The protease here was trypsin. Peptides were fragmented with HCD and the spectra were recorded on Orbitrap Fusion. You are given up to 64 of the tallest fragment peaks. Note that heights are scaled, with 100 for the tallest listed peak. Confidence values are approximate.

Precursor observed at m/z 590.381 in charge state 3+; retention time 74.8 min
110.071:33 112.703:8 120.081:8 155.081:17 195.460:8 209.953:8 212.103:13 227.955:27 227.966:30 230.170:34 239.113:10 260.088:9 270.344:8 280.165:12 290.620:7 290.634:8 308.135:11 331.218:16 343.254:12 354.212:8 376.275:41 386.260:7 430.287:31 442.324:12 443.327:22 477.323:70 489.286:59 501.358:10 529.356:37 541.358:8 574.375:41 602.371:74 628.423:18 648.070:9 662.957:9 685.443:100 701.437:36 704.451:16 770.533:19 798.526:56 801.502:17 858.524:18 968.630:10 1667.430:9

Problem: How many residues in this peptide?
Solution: 13 residues.

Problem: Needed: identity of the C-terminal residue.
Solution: That is lysine (K).

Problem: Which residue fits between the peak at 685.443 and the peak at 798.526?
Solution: The step is 113.083; leucine or isoleucine (L/I) has residue mass 113.084 and matches it.

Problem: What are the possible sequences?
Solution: [TMT6plex]-TVVVGLIGPNITK[TMT6plex], probability 99%

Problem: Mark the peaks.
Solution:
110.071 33 n/a
112.703 8 n/a
120.081 8 n/a
155.081 17 int. GP
195.460 8 n/a
209.953 8 n/a
212.103 13 int. PN
227.955 27 n/a
227.966 30 n/a
230.170 34 tag ion
239.113 10 n/a
260.088 9 n/a
270.344 8 n/a
280.165 12 n/a
290.620 7 n/a
290.634 8 n/a
308.135 11 n/a
331.218 16 b1
343.254 12 n/a
354.212 8 n/a
376.275 41 y1
386.260 7 n/a
430.287 31 b2
442.324 12 n/a
443.327 22 n/a
477.323 70 y2
489.286 59 n/a
501.358 10 a3
529.356 37 b3
541.358 8 n/a
574.375 41 n/a
602.371 74 n/a
628.423 18 b4
648.070 9 n/a
662.957 9 n/a
685.443 100 b5
701.437 36 n/a
704.451 16 y4
770.533 19 a6
798.526 56 b6
801.502 17 y5
858.524 18 y6
968.630 10 b8
1667.430 9 n/a